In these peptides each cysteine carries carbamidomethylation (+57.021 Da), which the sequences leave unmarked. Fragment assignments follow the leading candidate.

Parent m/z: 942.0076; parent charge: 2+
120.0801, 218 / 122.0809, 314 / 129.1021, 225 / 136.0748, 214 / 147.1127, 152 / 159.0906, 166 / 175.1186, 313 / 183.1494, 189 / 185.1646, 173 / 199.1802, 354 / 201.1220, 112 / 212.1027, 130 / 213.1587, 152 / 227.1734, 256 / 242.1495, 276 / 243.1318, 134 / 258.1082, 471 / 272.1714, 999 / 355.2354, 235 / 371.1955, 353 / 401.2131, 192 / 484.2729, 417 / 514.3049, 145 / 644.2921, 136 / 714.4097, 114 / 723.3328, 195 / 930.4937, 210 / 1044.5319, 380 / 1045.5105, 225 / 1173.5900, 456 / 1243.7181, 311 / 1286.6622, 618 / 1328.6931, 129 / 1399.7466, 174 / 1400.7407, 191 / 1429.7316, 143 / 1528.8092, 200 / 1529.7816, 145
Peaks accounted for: 175.1186 is y1, 272.1714 is y2, 401.2131 is y3, 514.3049 is y4, 714.4097 is y6, 930.4937 is y8, 1044.5319 is y9, 1173.5900 is y10, 1286.6622 is y11, 1399.7466 is y12, 1528.8092 is y13, 227.1734 is b2, 355.2354 is b3, 484.2729 is b4, 199.1802 is a2, 201.1220 is internal SL, 242.1495 is internal LQ, 243.1318 is internal EI, 258.1082 is internal QE, 371.1955 is internal LQE, 1400.7407 is y12 isotope
Best match: LLQEILENSESLLEPR
Probability: 0.99
PTMs: none
Formula: C82H139N21O29
Theoretical neutral mass: 1882.0048 Da
Error: -2.2 ppm
Matched intensity: 67%
Bonds covered: 12 of 15
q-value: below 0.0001
Protein's organism: Rattus norvegicus
Measured neutral mass: 1882.001 Da
Residues the ladder does not order: S9-E10, S11-L12

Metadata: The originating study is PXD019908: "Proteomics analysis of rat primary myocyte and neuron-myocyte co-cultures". Material from Rattus norvegicus was analysed. Protein cleavage by trypsin. The peptides were measured on Q Exactive.